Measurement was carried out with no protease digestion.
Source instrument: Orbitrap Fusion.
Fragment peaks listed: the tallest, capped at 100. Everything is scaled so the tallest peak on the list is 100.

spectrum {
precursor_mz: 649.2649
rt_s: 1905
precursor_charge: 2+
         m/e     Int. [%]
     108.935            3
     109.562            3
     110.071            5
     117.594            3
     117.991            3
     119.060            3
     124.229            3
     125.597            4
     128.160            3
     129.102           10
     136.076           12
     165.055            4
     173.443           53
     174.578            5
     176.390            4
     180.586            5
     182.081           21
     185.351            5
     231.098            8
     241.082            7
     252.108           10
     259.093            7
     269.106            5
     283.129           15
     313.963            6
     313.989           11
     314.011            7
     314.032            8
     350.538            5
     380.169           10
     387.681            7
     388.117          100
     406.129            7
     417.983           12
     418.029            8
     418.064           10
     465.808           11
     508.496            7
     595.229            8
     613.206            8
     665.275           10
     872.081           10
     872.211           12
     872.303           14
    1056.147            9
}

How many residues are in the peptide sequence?
10 residues long.

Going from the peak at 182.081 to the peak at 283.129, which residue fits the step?
Delta = 101.048; match: threonine (T) (residue mass 101.048).

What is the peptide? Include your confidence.
* EEM[Oxidation]VQNHMTY (0.99)

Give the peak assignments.
182.081  y1
283.129  y2
665.275  y5
259.093  b2
406.129  b3
241.082  b2-H2O
388.117  b3-H2O
231.098  a2
380.169  internal QNH
110.071  imm H
136.076  imm Y

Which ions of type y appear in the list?
y1, y2 and y5.

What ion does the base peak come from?
m/z: 388.117 | Ion: b3-H2O | Description: the first 3 residues (EEM), charge 1+ after loss of water

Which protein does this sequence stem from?
Ceramide transfer protein (CERT1, Q9Y5P4), residues 398 to 407.

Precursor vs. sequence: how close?
Theoretical m/z 649.2630; mass error +2.9 ppm.